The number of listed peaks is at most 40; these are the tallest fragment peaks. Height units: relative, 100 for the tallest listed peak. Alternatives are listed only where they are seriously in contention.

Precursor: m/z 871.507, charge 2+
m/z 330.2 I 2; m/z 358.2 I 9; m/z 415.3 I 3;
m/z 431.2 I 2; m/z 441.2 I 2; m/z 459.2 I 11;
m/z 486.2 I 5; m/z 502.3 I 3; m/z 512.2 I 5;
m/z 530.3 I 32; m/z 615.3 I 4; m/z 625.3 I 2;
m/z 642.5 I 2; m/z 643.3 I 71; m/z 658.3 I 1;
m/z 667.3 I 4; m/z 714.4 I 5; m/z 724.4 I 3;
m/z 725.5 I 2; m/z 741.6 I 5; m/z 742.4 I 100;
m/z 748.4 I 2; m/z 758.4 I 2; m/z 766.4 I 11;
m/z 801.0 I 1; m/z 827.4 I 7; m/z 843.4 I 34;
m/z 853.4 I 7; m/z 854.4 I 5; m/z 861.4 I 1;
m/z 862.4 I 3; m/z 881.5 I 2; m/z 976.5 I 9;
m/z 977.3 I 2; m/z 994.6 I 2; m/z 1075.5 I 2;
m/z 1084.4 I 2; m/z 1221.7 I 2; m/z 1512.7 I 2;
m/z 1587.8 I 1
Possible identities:
1) [TMT6plex]-YQNLIDVGFSK[TMT6plex]: fairly confident
Chemical formula: C75[13C]8H130N16[15N]2O22
Theoretical neutral mass: 1740.9816 Da
Backbone bonds with an ion: 5 of 10
Species: Homo sapiens
Precursor neutral mass: 1740.999 Da
Peak identities:
y1-H2O: 358.2
y4: 667.3
y5: 766.4
b5-H2O: 843.4
b5: 861.4
parent-H2O^2: 862.4
y6: 881.5
b6: 976.5
b6+i: 977.3
y7: 994.6
b7: 1075.5
y9: 1221.7

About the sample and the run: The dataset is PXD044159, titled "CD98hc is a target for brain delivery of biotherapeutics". Material from Homo sapiens was analysed. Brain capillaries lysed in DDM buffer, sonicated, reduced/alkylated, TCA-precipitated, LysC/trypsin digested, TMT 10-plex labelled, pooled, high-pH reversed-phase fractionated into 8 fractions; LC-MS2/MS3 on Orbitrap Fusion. The proteins underwent trypsin digestion. Mass spectrometer: Orbitrap Fusion. Fragmentation method: CID. Fragments were measured at unit resolution, so match them within 0.5 m/z.